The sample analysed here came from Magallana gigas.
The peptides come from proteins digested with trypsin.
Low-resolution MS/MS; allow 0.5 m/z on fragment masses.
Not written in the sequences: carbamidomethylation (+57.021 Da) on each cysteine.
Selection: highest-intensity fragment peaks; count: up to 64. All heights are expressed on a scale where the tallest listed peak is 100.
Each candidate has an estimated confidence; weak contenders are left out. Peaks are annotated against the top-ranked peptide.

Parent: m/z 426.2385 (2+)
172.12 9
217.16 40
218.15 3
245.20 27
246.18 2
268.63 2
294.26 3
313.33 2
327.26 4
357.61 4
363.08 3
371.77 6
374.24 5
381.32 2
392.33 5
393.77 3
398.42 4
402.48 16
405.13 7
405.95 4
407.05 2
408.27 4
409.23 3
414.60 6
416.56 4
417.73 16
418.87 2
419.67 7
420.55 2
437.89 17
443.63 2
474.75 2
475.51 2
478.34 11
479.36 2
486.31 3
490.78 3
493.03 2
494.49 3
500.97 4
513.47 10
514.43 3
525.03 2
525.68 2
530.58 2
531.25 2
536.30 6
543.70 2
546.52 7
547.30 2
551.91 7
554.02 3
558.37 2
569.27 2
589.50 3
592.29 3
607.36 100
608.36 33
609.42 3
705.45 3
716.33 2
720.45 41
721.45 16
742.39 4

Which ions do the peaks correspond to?
607.36 y5, 720.45 y6, 217.16 a2, 608.36 y5 13C, 245.20 b2, 721.45 y6 13C, 478.34 y4, 374.24 b3, 705.45 b6, 592.29 b5, 479.36 y4 13C

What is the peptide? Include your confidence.
MLEFALK, secure

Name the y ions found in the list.
y4, y5 and y6.

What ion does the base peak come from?
m/z 607.36 represents y5, namely the last 5 residues (EFALK), charge 1+.